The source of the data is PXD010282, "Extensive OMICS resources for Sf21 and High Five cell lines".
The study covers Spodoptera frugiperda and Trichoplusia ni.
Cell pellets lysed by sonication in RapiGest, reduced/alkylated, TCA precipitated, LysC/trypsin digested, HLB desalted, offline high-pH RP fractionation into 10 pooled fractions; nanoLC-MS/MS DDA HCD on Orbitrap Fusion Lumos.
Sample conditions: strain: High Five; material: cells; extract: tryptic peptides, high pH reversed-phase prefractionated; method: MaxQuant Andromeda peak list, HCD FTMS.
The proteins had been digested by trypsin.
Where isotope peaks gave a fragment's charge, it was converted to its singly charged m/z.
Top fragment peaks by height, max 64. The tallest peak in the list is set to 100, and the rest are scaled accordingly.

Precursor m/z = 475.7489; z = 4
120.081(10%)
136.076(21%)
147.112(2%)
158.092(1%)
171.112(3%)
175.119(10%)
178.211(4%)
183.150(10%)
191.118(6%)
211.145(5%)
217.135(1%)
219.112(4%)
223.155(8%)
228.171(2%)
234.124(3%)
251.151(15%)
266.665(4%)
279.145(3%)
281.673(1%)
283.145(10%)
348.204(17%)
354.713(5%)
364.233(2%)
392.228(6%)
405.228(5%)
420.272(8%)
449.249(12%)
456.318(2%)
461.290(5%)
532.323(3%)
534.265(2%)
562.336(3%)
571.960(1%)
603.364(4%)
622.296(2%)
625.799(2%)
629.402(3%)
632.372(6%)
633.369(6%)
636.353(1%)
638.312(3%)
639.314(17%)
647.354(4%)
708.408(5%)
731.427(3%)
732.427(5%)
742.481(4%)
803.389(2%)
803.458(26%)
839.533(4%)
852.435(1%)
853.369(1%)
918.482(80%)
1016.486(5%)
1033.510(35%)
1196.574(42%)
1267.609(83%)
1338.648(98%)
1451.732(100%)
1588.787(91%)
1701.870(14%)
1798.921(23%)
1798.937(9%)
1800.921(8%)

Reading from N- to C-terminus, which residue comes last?
R, arginine.

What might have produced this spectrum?
TPLHLAAYDDRLEVMR (high)

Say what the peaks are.
  1451.73 y12+
  1338.65 y11+
  1588.79 y13+
  1267.61 y10+
  918.48 y7+
  1196.57 y9+
  1033.51 y8+
  803.46 y6+
  1798.92 y15+
  136.08 Imm-Y
  348.20 int. PLH
  251.15 int. LH
  1701.87 y14+
  449.25 b4+
  175.12 y1+
  183.15 int. PL-CO
  223.16 int. LH-CO
  633.37 b6+
  211.15 int. PL
  461.29 int. PLHL
  1016.49 y8-NH3+
  405.23 y3+
  603.36 int. PLHLAA
  647.35 y5+
  562.34 b5+
  171.11 a2+
  532.32 int. PLHLA
  625.80 y10-NH3++
  534.27 y4+
  364.23 int. LHL
  158.09 y1-NH3+
  281.67 b5++

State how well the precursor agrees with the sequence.
The computed m/z is 475.7491; the error is therefore -0.4 ppm.

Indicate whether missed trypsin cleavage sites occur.
Missed cleavages: 1; C-terminal to R11.